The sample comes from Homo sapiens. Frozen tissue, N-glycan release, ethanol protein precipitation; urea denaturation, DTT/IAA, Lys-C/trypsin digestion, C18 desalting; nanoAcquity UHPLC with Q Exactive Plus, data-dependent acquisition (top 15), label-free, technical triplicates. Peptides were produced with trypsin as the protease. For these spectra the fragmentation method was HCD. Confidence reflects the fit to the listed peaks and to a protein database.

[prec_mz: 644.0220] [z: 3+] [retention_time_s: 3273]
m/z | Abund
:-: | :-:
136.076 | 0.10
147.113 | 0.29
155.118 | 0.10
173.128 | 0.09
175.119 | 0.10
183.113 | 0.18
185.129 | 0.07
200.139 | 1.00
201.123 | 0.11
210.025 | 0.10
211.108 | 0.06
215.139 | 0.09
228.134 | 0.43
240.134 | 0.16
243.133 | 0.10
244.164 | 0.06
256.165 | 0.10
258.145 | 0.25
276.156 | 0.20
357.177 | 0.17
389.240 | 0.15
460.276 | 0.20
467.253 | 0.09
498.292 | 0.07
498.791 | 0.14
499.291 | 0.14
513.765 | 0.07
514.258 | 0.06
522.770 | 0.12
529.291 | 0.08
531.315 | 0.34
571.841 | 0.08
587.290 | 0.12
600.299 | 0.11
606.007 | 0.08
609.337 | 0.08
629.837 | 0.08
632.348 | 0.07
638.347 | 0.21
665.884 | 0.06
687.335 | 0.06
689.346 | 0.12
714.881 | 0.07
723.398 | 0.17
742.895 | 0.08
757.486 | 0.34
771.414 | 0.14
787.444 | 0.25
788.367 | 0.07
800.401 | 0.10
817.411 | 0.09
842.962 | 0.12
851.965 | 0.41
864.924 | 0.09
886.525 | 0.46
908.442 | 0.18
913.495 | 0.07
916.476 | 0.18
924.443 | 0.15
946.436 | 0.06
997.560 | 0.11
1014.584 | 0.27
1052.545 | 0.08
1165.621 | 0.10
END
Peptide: NLEKN(deam)STKQEILAALEK - 99%
Modified residues: deamidation on N5
Chemical formula: C83H144N22O30
Calculated monoisotopic mass: 1929.0419 Da
Precursor error: +1.2 ppm
Bond coverage: 15 of 16
Organism: Homo sapiens
Measured neutral mass: 1929.044 Da
Peak annotations:
ion	m/z
y1	147.11
LA internal	185.13
a2	200.14
b2-NH3	211.11
LE-CO internal	215.14
b2	228.13
LE internal	243.13
LAA internal	256.17
y2-H2O	258.15
y2	276.16
b3	357.18
y3	389.24
y4	460.28
y9-H2O^2	498.79
KQEI internal	499.29
b9-H2O^2	513.77
b9-NH3^2	514.26
b9^2	522.77
y5	531.32
y10^2	571.84
b10^2	587.29
b5	600.30
y16^3	606.01
prec-NH3^3	638.35
y12^2	665.88
b6	687.34
y13-NH3^2	714.88
y13^2	723.40
y7	757.49
b14^2	771.41
y14^2	787.44
y15-H2O^2	842.96
y15^2	851.97
y8	886.53
b8	916.48
y9-NH3	997.56
y9	1014.58